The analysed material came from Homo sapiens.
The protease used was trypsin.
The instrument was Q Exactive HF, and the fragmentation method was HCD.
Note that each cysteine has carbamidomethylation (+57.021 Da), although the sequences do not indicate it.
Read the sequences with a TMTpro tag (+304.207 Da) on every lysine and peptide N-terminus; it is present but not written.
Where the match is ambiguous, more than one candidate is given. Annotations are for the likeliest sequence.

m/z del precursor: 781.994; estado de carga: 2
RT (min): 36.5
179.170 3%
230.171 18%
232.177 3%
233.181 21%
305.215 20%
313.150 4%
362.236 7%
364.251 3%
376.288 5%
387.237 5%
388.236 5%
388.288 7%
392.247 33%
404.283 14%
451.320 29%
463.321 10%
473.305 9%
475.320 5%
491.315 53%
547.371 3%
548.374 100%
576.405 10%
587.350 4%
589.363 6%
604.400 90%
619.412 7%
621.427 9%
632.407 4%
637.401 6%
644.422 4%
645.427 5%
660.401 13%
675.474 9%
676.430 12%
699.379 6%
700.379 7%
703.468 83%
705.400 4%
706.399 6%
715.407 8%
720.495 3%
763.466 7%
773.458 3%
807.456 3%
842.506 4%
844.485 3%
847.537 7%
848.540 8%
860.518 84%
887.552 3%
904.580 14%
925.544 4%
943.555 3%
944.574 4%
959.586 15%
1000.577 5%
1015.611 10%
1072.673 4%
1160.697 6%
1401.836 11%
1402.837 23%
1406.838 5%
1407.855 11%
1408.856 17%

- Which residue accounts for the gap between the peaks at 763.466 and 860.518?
  A residue mass of 97.053, that of proline (P), matches the observed gap of 97.052.

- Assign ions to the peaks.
  y1 +K (451.320), y2 +P (548.374), y3 +A (619.412), y4 +G (676.430), y5 +S (763.466), y6 +P (860.518), y7 +V (959.586), y8 +I (1072.673), b1 +S (392.247), b2 +V (491.315), b3 +I (604.400), b4 +V (703.468), b6 +PS (887.552), b7 +G (944.574), b8 +A (1015.611), y6-H2O (842.506), b2-H2O (473.305), a1 (364.251), a2 (463.321), a3 (576.405), a4 (675.474), int(PSGA) (313.150), whole tag (305.215)

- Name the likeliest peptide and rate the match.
  SVIVPSGAPK
Chance of being right: 0.99

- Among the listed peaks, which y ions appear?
  y1, y2, y3, y4, y5, y6, y7 and y8.